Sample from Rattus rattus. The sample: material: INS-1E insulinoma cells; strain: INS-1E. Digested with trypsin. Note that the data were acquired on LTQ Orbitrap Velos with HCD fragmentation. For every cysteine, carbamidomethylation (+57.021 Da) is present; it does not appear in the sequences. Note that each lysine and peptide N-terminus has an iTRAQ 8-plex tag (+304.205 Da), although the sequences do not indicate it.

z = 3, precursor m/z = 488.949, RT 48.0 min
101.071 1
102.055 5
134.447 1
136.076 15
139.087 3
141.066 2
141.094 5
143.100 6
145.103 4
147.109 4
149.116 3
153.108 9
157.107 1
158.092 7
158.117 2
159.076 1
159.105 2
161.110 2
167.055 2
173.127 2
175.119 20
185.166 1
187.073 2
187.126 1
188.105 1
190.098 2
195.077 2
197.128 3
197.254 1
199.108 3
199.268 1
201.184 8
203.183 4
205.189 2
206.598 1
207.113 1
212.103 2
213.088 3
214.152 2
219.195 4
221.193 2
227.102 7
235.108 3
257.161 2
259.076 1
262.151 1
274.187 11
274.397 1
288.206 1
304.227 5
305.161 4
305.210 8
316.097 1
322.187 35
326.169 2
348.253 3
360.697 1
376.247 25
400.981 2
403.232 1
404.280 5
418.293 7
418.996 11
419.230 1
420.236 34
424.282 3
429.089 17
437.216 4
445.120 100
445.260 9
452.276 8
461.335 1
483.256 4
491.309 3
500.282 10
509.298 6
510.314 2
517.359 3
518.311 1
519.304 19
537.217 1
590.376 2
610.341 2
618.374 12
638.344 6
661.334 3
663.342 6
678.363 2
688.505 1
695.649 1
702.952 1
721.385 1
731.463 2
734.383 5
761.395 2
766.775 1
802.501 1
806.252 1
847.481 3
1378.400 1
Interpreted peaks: 102.055 -> immonium E | 136.076 -> immonium Y | 157.107 -> y1-H2O | 158.092 -> y1-NH3 | 175.119 -> y1 | 257.161 -> y2-NH3 | 274.187 -> y2 | 305.210 -> intact tag | 326.169 -> internal PEV | 403.232 -> y3 | 420.236 -> b1 | 491.309 -> a2 | 500.282 -> y4 | 519.304 -> b2 | 590.376 -> a3 | 618.374 -> b3 | 663.342 -> y5 | 731.463 -> b4 | 734.383 -> y6 | 802.501 -> b5 | 847.481 -> y7
Rank 1: DVVLAYPEVR [very strong, 99%]
Mods: only the fixed ones; Bonds covered: 9 of 9; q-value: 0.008